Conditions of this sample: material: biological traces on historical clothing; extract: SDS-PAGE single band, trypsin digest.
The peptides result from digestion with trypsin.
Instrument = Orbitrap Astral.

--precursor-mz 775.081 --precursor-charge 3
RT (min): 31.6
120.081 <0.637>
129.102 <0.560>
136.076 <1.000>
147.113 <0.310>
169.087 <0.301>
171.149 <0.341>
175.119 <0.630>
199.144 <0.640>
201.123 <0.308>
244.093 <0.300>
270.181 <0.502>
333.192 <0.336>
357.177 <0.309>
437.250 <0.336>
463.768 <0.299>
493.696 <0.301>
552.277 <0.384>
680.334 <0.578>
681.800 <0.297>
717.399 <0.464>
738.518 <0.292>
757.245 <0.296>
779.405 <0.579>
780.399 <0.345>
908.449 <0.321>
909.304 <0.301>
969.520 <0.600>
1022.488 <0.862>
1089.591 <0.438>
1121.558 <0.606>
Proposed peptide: LKGEVALTNYIVNEVQDVYR (secure, 98%)
Molecular formula: C104H167N27O33
Calculated mass: 2322.2220 Da
Peak assignments:
136.076,immonium Y
175.119,y1
244.093,internal NE
357.177,internal EVQ
437.250,y3
463.768,b9++
552.277,y4
680.334,y5
779.405,y6
908.449,y7
1022.488,y8
1089.591,b10
1121.558,y9